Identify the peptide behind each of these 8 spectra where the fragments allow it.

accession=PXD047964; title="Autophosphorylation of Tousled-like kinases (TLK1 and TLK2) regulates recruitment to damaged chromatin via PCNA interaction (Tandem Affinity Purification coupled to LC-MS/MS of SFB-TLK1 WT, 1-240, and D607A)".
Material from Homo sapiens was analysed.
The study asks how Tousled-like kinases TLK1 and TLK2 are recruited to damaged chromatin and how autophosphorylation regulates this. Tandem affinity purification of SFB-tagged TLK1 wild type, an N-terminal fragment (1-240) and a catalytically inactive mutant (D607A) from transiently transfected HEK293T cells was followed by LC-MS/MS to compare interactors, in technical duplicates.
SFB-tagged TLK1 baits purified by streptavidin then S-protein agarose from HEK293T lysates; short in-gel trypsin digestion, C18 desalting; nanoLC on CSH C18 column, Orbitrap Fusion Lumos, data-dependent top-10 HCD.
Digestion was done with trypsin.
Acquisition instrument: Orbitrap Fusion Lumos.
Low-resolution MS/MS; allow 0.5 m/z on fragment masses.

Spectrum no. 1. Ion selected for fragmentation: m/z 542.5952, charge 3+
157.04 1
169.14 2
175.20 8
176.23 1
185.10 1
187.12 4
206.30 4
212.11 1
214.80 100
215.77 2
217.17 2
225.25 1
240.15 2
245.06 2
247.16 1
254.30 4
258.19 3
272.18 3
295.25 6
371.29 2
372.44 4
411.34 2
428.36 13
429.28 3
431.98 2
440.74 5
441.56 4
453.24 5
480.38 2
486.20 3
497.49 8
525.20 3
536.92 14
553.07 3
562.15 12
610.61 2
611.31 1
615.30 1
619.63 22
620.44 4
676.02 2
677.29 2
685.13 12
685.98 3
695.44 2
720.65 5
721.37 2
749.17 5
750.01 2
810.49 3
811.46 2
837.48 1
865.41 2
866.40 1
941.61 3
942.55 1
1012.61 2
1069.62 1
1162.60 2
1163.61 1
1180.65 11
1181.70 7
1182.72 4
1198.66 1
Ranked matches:
* EGAMDELHSLDPRR (confident)
Mass error: +0.6 ppm; Intensity explained: 72%; Cleavages seen: 11 of 13; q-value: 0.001
Interpreted peaks: 175.20 = y1; 428.36 = y3; 214.80 = y3++; 272.18 = y4++; 372.44 = y6++; 440.74 = y7++; 497.49 = y8++; 562.15 = y9++; 619.63 = y10++; 685.13 = y11++; 720.65 = y12++; 749.17 = y13++; 187.12 = b2; 258.19 = b3; 411.34 = y3-NH3; 431.98 = y7-H2O++; 169.14 = b2-H2O; 1180.65 = b11-H2O; 536.92 = precursor-H2O+++; 429.28 = y3 iso1; 1181.70 = b11-H2O iso1

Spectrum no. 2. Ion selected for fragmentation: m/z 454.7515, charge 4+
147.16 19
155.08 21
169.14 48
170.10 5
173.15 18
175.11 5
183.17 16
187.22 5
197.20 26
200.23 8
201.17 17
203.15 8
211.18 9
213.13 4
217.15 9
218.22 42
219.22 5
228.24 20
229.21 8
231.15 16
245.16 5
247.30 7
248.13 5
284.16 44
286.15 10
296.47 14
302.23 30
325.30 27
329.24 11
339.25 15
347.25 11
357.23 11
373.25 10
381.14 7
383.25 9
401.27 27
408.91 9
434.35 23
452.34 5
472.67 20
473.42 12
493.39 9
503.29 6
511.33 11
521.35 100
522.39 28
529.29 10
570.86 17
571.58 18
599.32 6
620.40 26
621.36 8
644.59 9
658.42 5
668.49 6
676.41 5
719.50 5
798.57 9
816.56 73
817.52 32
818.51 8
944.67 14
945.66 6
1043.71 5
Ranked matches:
* ATEVQFPVKPVVSSEAK (confident)
Mass error: -0.5 ppm; Intensity explained: 63%; Cleavages seen: 15 of 16; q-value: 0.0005
Interpreted peaks: 147.16 = y1; 218.22 = y2; 347.25 = y3; 434.35 = y4; 521.35 = y5; 620.40 = y6; 719.50 = y7; 816.56 = y8; 408.91 = y8++; 944.67 = y9; 1043.71 = y10; 570.86 = y11++; 644.59 = y12++; 173.15 = b2; 302.23 = b3; 401.27 = b4; 529.29 = b5; 676.41 = b6; 200.23 = y2-H2O; 329.24 = y3-H2O; 503.29 = y5-H2O; 155.08 = b2-H2O; 284.16 = b3-H2O; 383.25 = b4-H2O; 511.33 = b5-H2O; 658.42 = b6-H2O; 373.25 = a4; 201.17 = y2-NH3 or b4++; 472.67 = y13+++ or y9++; 621.36 = y6 iso1; 817.52 = y8 iso1; 945.66 = y9 iso1

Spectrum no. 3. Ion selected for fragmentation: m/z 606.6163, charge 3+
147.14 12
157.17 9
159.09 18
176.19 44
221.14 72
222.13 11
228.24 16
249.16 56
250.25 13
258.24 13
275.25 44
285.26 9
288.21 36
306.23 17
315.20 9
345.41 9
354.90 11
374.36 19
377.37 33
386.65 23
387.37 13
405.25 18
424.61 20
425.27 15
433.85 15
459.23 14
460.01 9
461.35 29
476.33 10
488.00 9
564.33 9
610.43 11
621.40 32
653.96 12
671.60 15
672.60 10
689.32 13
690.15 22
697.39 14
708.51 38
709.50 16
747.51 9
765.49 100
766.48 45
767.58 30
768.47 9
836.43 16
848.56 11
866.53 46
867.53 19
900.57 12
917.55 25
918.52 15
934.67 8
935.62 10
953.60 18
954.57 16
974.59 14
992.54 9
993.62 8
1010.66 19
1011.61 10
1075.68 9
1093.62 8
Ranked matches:
* FTGVASGSTGSTGSC[Carbamidomethyl]SVGAK (confident)
Mass error: +0.5 ppm; Intensity explained: 55%; Cleavages seen: 14 of 19; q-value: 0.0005
Interpreted peaks: 147.14 = y1; 275.25 = y3; 374.36 = y4; 461.35 = y5; 621.40 = y6; 708.51 = y7; 765.49 = y8; 866.53 = y9; 953.60 = y10; 1010.66 = y11; 249.16 = b2; 306.23 = b3; 405.25 = b4; 476.33 = b5; 258.24 = y3-NH3; 1093.62 = y12-H2O; 288.21 = b3-H2O; 221.14 = a2; 377.37 = a4; 709.50 = y7 iso1; 766.48 = y8 iso1; 867.53 = y9 iso1; 1011.61 = y11 iso1

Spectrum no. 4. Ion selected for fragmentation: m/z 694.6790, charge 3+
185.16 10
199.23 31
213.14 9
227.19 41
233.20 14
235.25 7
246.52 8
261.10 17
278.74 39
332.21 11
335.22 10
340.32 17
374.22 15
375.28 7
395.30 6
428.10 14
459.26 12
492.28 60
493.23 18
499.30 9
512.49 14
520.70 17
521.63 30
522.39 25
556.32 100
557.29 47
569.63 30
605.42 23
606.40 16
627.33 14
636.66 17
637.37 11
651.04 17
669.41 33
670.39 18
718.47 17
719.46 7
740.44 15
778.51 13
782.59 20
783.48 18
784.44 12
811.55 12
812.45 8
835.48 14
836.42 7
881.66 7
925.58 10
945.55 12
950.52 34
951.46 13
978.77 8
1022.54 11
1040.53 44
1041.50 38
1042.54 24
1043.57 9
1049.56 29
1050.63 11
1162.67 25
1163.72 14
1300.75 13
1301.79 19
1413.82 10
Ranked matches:
* FDVHQLANDPYLLPHM[Oxidation]R (confident)
Mass error: -0.1 ppm; Intensity explained: 44%; Cleavages seen: 11 of 16; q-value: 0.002
Interpreted peaks: 459.26 = y3; 556.32 = y4; 278.74 = y4++; 669.41 = y5; 335.22 = y5++; 782.59 = y6; 945.55 = y7; 521.63 = y8++; 499.30 = b4; 627.33 = b5; 740.44 = b6; 811.55 = b7; 925.58 = b8; 1040.53 = b9; 520.70 = b9++; 569.63 = b10++; 1300.75 = b11; 651.04 = b11++; 1413.82 = b12; 1022.54 = b9-H2O; 235.25 = a2; 636.66 = y10++ or b16+++; 557.29 = y4 iso1; 670.39 = y5 iso1

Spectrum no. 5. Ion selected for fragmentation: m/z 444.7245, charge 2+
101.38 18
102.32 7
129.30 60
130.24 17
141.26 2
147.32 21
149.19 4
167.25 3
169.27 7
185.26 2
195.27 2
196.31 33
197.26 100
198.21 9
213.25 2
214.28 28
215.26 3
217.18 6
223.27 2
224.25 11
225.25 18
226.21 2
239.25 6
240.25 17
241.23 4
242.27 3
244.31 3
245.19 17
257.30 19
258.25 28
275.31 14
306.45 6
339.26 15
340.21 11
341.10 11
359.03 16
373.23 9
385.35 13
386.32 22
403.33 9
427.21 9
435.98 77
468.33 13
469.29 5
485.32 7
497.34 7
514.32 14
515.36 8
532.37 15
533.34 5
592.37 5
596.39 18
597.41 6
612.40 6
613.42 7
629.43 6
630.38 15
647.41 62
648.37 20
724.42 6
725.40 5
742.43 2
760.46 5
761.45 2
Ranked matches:
* QIDEQQK (confident)
Mass error: -0.5 ppm; Intensity explained: 54%; Cleavages seen: 6 of 6; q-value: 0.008
Interpreted peaks: 147.32 = y1; 275.31 = y2; 403.33 = y3; 532.37 = y4; 647.41 = y5; 760.46 = y6; 129.30 = y1-H2O; 257.30 = y2-H2O; 385.35 = y3-H2O; 386.32 = y3-NH3; 514.32 = y4-H2O; 629.43 = y5-H2O; 630.38 = y5-NH3; 224.25 = b2-H2O; 225.25 = b2-NH3; 339.26 = b3-H2O; 468.33 = b4-H2O; 596.39 = b5-H2O; 724.42 = b6-H2O; 214.28 = a2; 435.98 = precursor-H2O++; 533.34 = y4 iso1; 648.37 = y5 iso1; 761.45 = y6 iso1

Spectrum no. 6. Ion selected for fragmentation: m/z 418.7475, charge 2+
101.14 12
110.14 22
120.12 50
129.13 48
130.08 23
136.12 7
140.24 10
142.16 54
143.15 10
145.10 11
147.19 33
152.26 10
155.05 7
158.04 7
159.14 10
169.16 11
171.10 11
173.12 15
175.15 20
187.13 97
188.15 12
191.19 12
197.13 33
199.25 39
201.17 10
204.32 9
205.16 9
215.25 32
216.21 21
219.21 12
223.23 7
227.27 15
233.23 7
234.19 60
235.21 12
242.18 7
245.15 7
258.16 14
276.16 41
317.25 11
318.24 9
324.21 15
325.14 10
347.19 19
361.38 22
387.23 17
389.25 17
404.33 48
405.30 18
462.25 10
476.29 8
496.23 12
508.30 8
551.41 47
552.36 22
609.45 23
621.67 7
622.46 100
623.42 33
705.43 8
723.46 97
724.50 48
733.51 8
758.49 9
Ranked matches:
* LTAFKEK (confident)
Mass error: +0.1 ppm; Intensity explained: 53%; Cleavages seen: 6 of 6; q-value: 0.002
Interpreted peaks: 147.19 = y1; 276.16 = y2; 404.33 = y3; 551.41 = y4; 622.46 = y5; 723.46 = y6; 215.25 = b2; 129.13 = y1-H2O; 705.43 = y6-H2O; 197.13 = b2-H2O; 187.13 = a2; 258.16 = a3 or y2-H2O; 120.12 = immonium F; 405.30 = y3 iso1; 552.36 = y4 iso1; 623.42 = y5 iso1; 724.50 = y6 iso1

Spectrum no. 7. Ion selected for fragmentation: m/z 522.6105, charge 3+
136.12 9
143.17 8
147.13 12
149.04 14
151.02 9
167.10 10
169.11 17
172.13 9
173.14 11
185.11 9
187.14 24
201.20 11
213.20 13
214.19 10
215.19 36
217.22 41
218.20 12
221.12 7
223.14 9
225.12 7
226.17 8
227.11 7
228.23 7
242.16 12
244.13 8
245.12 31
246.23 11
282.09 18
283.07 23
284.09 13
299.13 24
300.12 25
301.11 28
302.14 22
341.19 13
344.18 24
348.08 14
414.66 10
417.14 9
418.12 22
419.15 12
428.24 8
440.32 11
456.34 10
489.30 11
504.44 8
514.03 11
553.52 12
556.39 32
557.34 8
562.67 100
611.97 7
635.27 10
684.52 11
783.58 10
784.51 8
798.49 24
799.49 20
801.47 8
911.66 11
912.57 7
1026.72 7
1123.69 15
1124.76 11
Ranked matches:
* VDEVPDGAVKPPTNK (confident)
Mass error: -0.0 ppm; Intensity explained: 36%; Cleavages seen: 9 of 14; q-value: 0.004
Interpreted peaks: 147.13 = y1; 556.39 = y5; 684.52 = y6; 783.58 = y7; 911.66 = y9; 456.34 = y9++; 1026.72 = y10; 514.03 = y10++; 1123.69 = y11; 562.67 = y11++; 611.97 = y12++; 215.19 = b2; 344.18 = b3; 553.52 = y11-H2O++; 187.14 = a2; 557.34 = y5 iso1; 912.57 = y9 iso1; 1124.76 = y11 iso1

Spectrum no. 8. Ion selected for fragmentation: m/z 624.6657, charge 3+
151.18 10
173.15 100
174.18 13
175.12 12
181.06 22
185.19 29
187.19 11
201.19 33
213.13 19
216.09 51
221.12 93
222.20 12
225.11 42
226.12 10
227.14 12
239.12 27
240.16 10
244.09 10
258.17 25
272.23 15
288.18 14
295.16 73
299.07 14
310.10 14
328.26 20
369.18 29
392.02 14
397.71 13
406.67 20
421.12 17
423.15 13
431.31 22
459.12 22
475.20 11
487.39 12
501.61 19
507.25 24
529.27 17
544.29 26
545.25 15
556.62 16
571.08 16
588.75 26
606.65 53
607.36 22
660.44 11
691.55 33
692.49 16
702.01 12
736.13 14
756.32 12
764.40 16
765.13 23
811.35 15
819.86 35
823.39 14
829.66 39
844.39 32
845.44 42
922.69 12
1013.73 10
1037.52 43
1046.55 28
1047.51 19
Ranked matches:
* SQEGTQEVSVRPSVIQK (possible)
Interpreted peaks: 487.39 = y4; 1013.73 = y9; 507.25 = y9++; 736.13 = y13++; 764.40 = y14++; 216.09 = b2; 173.15 = b3++; 258.17 = y2-NH3